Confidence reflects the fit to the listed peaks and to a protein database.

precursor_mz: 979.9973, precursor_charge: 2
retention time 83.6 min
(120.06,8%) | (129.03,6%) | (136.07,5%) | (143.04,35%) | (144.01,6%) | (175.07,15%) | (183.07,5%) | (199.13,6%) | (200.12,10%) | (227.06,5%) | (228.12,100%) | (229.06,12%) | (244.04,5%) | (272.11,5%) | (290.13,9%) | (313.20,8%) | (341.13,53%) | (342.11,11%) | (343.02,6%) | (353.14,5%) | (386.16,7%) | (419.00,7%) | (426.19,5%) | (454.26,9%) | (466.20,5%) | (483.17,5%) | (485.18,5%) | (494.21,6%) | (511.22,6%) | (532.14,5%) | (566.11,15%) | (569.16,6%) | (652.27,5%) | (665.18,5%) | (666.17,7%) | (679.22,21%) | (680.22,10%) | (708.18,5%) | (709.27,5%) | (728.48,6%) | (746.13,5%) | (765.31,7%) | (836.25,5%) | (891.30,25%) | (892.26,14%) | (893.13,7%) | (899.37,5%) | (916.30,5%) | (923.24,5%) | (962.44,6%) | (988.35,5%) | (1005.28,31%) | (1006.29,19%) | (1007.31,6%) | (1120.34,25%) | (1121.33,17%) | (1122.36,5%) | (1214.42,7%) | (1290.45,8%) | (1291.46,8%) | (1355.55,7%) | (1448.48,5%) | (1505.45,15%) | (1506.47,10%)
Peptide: [Carbamidomethyl]-IGIIGGTGIDNPDIFEDR, likely, 70%; alternatively anything else, unlikely, 30%
Peak assignments: y1 = 175.07; y2 = 290.13; y3 = 419.00; y4 = 566.11; y5 = 679.22; y7 = 891.30; y8 = 1005.28; y9 = 1120.34; y11 = 1290.45; y13 = 1448.48; y14 = 1505.45; b2 = 228.12; b3 = 341.13; b4 = 454.26; b5 = 511.22; y2-H2O = 272.11; y8-NH3 = 988.35; b8-H2O = 708.18; a1 = 143.04; a2 = 200.12; a3 = 313.20; a4 = 426.19; a5 = 483.17; imm(F) = 120.06; y5+i = 680.22; y7+i = 892.26; y8+i = 1006.29; y9+i = 1121.33; y11+i = 1291.46; y14+i = 1506.47

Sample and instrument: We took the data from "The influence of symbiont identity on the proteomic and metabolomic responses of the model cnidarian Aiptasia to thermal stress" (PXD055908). Source organism: Exaiptasia diaphana. Sample conditions: material: host tissue fraction (symbionts removed). The sample was digested using trypsin. Note that the data were acquired on Orbitrap Fusion Lumos with HCD fragmentation. Fragment masses are of low resolution, good to about 0.5 m/z.